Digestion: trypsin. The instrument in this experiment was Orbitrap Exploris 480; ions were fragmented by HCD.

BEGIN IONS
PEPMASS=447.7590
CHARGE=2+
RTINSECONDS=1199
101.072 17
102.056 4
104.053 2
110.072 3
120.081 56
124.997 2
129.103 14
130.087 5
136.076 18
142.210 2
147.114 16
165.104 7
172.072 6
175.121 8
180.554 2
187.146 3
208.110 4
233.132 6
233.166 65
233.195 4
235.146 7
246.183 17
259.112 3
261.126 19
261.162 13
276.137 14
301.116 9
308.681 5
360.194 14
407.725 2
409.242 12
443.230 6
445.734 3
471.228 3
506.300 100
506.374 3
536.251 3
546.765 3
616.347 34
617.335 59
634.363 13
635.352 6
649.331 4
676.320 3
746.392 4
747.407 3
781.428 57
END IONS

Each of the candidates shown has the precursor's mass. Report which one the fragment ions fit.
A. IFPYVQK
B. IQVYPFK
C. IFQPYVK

(C)
The b and y ion matches total 4 for A, 2 for B and 8 for C.

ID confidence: confident, 99%
Labelled peaks: immonium Q (101.072) | immonium F (120.081) | y1-H2O (129.103) | y1-NH3 (130.087) | immonium Y (136.076) | y1 (147.114) | a2 (233.166) | y2 (246.183) | PY internal (261.126) | b2 (261.162) | FQ internal (276.137) | PYV internal (360.194) | y3 (409.242) | y4 (506.300) | FQPY internal (536.251) | y5-NH3 (617.335) | y5 (634.363) | b5 (649.331) | y6 (781.428)